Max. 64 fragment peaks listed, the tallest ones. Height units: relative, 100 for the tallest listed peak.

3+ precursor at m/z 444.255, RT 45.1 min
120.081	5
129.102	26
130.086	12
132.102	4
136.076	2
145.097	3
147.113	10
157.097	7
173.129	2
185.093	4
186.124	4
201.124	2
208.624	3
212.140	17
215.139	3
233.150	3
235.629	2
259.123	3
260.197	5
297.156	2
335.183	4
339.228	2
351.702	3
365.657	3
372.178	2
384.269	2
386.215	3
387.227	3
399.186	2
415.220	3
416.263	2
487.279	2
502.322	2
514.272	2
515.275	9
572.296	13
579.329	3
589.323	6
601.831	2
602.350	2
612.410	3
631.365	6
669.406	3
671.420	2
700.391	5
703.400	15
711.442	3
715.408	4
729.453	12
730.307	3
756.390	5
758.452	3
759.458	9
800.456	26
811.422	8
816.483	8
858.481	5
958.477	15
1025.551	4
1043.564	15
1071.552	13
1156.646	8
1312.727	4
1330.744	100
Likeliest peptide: RTWAGKEELLK
P(correct): 99%
Molecular formula: C60H99N17O17
Explained intensity: 57%
Cleavages seen: 7 of 10
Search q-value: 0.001
Organism: Homo sapiens
Measured neutral mass: 1329.743 Da
Residues whose order the peaks leave open: R1-A4
Interpreted peaks: 147.113 = y1; 260.197 = y2; 502.322 = y4; 631.365 = y5; 759.458 = y6; 816.483 = y7; 515.275 = b4; 572.296 = b5; 700.391 = b6; 415.220 = b7++; 958.477 = b8; 1071.552 = b9; 129.102 = y1-H2O; 130.086 = y1-NH3; 1156.646 = y10-H2O; 811.422 = b7-H2O; 487.279 = a4; 1043.564 = a9; 1330.744 = parent; 372.178 = int. EEL

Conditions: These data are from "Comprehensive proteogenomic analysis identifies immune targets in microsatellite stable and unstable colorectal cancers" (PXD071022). Sample organism: Homo sapiens. The sample: material: primary tumor tissue (colon); clinical group: colorectal adenocarcinoma; extract: HLA class I peptides (W6/32 immunoprecipitation). Protease treatment was omitted before the peptides were measured. The mass spectrometer was Orbitrap Ascend.